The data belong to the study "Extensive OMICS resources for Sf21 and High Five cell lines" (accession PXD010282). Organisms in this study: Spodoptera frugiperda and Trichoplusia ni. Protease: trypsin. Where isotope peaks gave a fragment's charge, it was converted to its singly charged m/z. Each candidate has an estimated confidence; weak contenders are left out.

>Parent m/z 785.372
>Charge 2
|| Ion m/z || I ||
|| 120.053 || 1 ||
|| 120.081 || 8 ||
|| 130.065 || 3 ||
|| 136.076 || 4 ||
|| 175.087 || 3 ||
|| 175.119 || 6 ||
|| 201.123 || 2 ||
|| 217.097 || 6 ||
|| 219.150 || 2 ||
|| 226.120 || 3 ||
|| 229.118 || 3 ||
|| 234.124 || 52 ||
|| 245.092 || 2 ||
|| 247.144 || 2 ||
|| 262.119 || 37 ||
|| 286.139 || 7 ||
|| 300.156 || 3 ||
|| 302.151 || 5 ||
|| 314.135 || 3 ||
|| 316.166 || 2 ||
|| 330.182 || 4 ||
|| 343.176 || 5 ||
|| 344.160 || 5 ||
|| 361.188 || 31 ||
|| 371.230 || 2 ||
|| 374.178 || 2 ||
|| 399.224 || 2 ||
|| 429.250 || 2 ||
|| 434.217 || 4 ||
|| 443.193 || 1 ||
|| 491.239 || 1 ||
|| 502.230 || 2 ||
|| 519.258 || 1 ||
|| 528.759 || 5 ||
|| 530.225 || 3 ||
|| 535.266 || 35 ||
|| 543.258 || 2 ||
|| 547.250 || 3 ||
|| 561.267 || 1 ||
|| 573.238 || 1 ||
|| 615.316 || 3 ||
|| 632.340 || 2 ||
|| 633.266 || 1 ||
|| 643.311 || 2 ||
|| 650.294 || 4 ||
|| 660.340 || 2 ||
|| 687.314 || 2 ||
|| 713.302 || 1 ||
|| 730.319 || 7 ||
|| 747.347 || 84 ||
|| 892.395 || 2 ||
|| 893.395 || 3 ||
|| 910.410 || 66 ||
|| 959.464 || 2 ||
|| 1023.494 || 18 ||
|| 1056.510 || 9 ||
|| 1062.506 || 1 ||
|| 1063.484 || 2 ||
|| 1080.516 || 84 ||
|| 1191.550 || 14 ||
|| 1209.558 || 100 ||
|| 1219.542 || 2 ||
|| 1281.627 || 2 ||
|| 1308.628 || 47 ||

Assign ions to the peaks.
y1: 175.119
y3: 434.217
y4: 535.266
y5: 650.294
y6: 747.347
y6²⁺: 374.178
y7: 910.410
y8: 1023.494
y9: 1080.516
y10: 1209.558
y11: 1308.628
b2: 262.119
b3: 361.188
b5: 547.250
b6: 660.340
y5-NH3: 633.266
y6-NH3: 730.319
y7-H2O: 892.395
y9-H2O: 1062.506
y9-NH3: 1063.484
y10-H2O: 1191.550
b2-NH3: 245.092
b3-H2O: 343.176
b3-NH3: 344.160
b5-NH3: 530.225
b6-NH3: 643.311
a2: 234.124
a5: 519.258
a6: 632.340
int VE-CO: 201.123
int FV-CO: 219.150
int VE: 229.118
int FV: 247.144
int VEG: 286.139
int EGL: 300.156
int PDT: 314.135
int VEGL: 399.224
int PDTMQ: 573.238
Imm-F: 120.081
Imm-Y: 136.076

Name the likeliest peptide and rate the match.
NFVEGLYPDTMQR
Conf.: 0.99

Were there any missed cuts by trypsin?
None.

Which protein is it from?
Tubulin--tyrosine ligase-like protein 12 (LOC113504841, A0A7E5WS43, Trichoplusia ni), residues 204 to 216.